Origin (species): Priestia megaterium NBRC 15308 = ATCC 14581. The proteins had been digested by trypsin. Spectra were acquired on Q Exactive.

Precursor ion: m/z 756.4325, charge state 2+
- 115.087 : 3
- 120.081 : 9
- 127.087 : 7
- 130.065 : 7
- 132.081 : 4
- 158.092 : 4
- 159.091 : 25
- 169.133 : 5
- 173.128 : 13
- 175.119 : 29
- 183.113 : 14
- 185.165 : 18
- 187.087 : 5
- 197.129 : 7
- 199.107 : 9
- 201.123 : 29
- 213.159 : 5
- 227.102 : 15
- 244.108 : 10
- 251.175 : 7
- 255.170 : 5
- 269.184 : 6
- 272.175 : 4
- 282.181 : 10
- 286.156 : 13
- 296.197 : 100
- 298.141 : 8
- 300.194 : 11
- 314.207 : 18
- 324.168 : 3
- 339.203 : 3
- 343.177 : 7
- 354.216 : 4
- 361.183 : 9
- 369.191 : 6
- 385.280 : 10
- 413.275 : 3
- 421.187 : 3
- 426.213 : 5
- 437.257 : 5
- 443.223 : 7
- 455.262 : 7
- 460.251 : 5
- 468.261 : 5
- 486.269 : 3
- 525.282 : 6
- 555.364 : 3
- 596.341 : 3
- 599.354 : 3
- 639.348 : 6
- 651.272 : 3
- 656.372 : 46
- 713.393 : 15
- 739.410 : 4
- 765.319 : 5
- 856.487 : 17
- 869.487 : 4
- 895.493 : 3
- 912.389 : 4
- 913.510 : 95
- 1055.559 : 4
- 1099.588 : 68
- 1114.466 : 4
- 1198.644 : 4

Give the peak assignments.
175.119 = y1; 361.183 = y3; 460.251 = y4; 913.510 = y9; 1099.588 = y10; 201.123 = b2; 314.207 = b3; 413.275 = b4; 599.354 = b5; 656.372 = b6; 856.487 = b8; 158.092 = y1-NH3; 443.223 = y4-NH3; 639.348 = y6-NH3; 739.410 = y7-H2O; 895.493 = y9-H2O; 183.113 = b2-H2O; 296.197 = b3-H2O; 173.128 = a2; 385.280 = a4; 169.133 = internal-PV-CO; 185.165 = internal-LV-CO; 197.129 = internal-PV; 199.107 = internal-TP; 213.159 = internal-LV; 244.108 = internal-WG; 286.156 = internal-VW; 343.177 = internal-VWG; 486.269 = internal-SLVW; 159.091 = imm(W)

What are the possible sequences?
{"LSLVWGVTPVVGER": "99%"}
Likely also present: AAENAEVEIPEAMFNTEMDR (3+, m/z 756.34): 421.187 = y3; 651.272 = y5; 765.319 = y6; 912.389 = y7; 1114.466 = y9